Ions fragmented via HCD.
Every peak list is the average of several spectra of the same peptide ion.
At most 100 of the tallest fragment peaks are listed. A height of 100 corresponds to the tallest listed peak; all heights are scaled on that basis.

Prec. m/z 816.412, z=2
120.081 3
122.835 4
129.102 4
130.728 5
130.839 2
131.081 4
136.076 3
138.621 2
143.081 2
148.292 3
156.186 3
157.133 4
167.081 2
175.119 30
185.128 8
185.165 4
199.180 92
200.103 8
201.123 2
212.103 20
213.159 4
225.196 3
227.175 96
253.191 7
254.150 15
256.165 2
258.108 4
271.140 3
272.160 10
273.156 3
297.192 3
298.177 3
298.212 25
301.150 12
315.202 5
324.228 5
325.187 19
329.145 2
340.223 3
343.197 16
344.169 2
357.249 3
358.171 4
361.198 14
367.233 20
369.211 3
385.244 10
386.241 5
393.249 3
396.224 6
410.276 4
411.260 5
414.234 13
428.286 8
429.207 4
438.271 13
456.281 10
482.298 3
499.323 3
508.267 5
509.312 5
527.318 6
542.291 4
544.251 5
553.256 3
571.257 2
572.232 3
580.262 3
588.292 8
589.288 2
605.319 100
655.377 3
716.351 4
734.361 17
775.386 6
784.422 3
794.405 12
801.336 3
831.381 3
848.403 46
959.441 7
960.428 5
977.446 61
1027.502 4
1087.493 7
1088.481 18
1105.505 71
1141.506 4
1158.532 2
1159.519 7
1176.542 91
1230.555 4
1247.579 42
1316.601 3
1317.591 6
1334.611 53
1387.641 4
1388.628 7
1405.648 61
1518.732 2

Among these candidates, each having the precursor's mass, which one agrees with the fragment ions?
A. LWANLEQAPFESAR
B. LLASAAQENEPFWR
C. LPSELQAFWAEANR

B
Matched b and y ions: 2 for A, 22 for B and 4 for C.

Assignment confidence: near certain, 99%
Annotation:
imm(F) 120.08
internal AA 143.08
internal LA-CO 157.13
y1 175.12
internal LA 185.13
a2 199.18
internal AQ 200.10
b2 227.18
internal LAS-H2O 254.15
internal QE 258.11
internal AAQ 271.14
internal LAS 272.16
b3 298.21
internal ASAA 301.15
internal AQE 329.15
internal LASA 343.20
y2-NH3 344.17
a4 357.25
internal SAAQ 358.17
y2 361.20
b4-H2O 367.23
b4 385.24
b4 isotope 386.24
a5 428.29
b5-H2O 438.27
b5 456.28
a6 499.32
y3 508.27
b6-H2O 509.31
b6 527.32
y8-H2O++ 544.25
y8++ 553.26
y9-NH3++ 580.26
y4-NH3 588.29
y4-NH3 isotope 589.29
y4 605.32
b7 655.38
y5-H2O 716.35
y5 734.36
b8 784.42
y6-NH3 831.38
y6 848.40
y7-H2O 959.44
y7-NH3 960.43
y7 977.45
b10 1027.50
y8-H2O 1087.49
y8-NH3 1088.48
y8 1105.51
y9-H2O 1158.53
y9-NH3 1159.52
y9 1176.54
y10-NH3 1230.56
y10 1247.58
y11-H2O 1316.60
y11-NH3 1317.59
y11 1334.61
y12-H2O 1387.64
y12-NH3 1388.63
y12 1405.65
y13 1518.73